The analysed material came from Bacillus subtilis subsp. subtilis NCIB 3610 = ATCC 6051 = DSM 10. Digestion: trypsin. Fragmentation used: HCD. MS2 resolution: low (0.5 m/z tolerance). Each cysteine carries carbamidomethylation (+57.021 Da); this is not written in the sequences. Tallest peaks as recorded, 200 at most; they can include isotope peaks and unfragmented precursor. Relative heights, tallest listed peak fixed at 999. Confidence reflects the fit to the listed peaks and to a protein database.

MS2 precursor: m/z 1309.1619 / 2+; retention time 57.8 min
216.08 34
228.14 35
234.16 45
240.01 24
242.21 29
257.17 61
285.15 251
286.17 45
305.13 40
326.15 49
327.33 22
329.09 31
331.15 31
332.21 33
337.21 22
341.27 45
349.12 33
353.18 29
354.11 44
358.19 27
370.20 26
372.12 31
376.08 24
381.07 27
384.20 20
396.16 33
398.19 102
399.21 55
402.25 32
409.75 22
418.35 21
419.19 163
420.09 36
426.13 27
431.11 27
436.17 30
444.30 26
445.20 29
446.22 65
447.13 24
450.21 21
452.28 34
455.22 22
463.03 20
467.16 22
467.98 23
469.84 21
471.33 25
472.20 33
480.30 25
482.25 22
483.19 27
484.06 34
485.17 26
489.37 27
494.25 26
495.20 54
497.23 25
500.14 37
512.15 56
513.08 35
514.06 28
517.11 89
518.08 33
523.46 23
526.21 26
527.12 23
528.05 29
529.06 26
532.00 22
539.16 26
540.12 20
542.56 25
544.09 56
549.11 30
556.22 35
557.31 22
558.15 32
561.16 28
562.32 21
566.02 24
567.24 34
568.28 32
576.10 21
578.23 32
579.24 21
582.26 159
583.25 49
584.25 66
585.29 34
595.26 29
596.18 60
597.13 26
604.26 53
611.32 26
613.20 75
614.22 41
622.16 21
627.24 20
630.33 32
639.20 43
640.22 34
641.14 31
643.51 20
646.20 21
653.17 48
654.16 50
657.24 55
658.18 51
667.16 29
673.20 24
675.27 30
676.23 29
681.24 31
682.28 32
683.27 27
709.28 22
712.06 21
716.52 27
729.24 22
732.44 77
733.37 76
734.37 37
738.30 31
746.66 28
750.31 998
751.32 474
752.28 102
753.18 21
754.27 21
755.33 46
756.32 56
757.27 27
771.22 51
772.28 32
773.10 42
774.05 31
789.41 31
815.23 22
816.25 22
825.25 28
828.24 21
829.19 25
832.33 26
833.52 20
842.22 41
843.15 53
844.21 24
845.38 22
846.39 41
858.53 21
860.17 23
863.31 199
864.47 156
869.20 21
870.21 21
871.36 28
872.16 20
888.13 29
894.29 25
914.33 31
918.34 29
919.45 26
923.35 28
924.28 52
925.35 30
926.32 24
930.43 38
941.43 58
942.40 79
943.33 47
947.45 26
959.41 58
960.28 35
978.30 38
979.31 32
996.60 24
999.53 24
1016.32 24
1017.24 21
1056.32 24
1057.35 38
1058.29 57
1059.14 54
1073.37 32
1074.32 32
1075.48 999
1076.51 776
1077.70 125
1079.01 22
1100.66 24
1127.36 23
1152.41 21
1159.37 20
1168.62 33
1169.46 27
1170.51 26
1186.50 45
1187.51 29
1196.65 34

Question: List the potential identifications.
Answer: GNIINTCSVGGLVAWPDIPAYNASK
Posterior probability: 0.99

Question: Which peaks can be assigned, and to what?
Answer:
234.16	y2
285.15	b3
305.13	y3
370.20	a4
398.19	b4
419.19	y4
420.09	y4 13C
494.25	b5-18
495.20	b5-17
582.26	y5
583.25	y5 13C
595.26	b6-18
750.31	y7
751.32	y7 13C
755.33	b7-18
756.32	b7-17
757.27	b7-17 13C
863.31	y8
941.43	b9-18
942.40	b9-17
943.33	b9-17 13C
959.41	b9
960.28	b9 13C
1075.48	y10
1076.51	y10 13C
1186.50	b12
1187.51	b12 13C

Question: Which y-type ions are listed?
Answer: y2, y3, y4, y5, y7, y8 and y10.

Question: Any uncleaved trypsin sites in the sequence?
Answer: Count: 0.